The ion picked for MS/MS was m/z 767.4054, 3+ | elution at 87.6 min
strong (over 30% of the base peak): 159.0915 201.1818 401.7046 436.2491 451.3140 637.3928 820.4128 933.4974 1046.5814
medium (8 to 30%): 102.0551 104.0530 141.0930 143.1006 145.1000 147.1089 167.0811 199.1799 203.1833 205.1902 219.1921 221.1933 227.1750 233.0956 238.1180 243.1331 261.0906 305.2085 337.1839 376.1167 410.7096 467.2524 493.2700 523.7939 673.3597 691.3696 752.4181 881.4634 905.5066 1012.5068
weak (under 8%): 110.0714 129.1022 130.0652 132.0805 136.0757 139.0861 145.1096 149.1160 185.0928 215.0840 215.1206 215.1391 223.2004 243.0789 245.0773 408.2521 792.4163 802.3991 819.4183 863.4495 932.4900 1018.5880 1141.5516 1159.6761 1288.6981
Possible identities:
- (+304.21)-MGPTELLIEMEDWK(+304.21) 0.99
Molecular formula: C89[13C]14H166N22[15N]2O30S2 | Calculated monoisotopic mass: 2299.2054 Da | Intensity explained: 68% | Backbone bonds with an ion: 12 of 13 | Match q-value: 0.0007 | Source protein: Fibrinogen beta chain (FGB, P02675) | Residues: 335-348 | Order taken from the database: P3-T4
Assigned peaks: {"imm(E)": 102.0551, "imm(M)": 104.0530, "imm(W)": 159.0915, "internal LL-CO": 199.1799, "internal EL-CO": 215.1391, "internal LL": 227.1750, "internal EM-CO": 233.0956, "internal EM-H2O": 243.0789, "internal EL": 243.1331, "internal ED": 245.0773, "internal EM": 261.0906, "cleaved tag": 305.2085, "internal MED": 376.1167, "a1": 408.2521, "b1": 436.2491, "y1": 451.3140, "b2": 493.2700, "y2": 637.3928, "b4-H2O": 673.3597, "b4": 691.3696, "y3": 752.4181, "a5": 792.4163, "b5-H2O": 802.3991, "b5": 820.4128, "y4-H2O": 863.4495, "y4": 881.4634, "a6": 905.5066, "b6": 933.4974, "y5": 1012.5068, "a7": 1018.5880, "b7": 1046.5814, "y6": 1141.5516, "b8": 1159.6761, "b9": 1288.6981}

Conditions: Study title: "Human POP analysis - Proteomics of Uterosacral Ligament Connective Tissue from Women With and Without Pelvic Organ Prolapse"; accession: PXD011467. Sample from Homo sapiens. Sample conditions: material: uterosacral ligament connective tissue. Proteolysis was carried out with trypsin. Source instrument: Q Exactive.